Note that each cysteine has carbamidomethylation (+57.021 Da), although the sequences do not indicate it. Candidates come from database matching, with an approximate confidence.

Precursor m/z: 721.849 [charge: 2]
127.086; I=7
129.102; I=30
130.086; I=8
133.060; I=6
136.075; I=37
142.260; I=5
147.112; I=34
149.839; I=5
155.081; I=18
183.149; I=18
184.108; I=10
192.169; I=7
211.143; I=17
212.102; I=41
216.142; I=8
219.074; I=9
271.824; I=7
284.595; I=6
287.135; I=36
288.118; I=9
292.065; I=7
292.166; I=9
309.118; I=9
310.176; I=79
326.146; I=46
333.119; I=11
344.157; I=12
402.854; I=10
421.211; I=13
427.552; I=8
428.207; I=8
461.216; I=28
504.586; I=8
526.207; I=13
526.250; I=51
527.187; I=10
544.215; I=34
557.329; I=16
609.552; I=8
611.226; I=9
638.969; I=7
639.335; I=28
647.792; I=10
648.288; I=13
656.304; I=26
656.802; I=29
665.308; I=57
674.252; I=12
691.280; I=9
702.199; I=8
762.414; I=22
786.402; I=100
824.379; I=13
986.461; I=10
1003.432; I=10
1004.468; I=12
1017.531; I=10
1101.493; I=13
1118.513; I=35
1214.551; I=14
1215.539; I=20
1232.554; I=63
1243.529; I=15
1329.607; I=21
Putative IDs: {"IPNNW[+31.9898]FLSEYK": "strong, 90%"}
Modified residues: dioxidation on W5 | Elemental formula: C68H95N15O20 | Calculated mass: 1441.6878 Da | Matched intensity: 67% | Organism: Flavobacterium johnsoniae | Order taken from the database: N4-W5, S8-E9
Peak annotations: 786.402 (y_6+); 310.176 (y_2+); 1232.554 (y_9+); 665.308 (y_10++); 526.250 (y_4+); 326.146 (int PNN); 212.102 (int PN); 136.075 (Imm-Y); 1118.513 (y_8+); 147.112 (y_1+); 544.215 (int PNNW[+31.9898]); 129.102 (y_1-H2O+); 656.802 (y_10-H2O++ 13C); 639.335 (y_5+); 656.304 (y_10-H2O++); 1329.607 (y_10+); 1215.539 (y_9-NH3+); 183.149 (a_2+); 211.143 (b_2+); 1214.551 (y_9-H2O+); 1101.493 (y_8-NH3+); 333.119 (int NW[+31.9898]); 184.108 (int PN-CO); 691.280 (int PNNW[+31.9898]F); 292.166 (y_2-H2O+); 130.086 (y_1-NH3+)

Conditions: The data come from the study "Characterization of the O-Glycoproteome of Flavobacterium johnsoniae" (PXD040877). This one is from Flavobacterium johnsoniae UW101. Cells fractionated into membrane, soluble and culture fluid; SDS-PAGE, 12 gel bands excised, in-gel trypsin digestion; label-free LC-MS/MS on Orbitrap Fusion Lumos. Conditions of this sample: strain: UW101; extract: SDS-PAGE gel bands, trypsin digest. Digestion protease: trypsin. Acquisition was done on Orbitrap Fusion Lumos.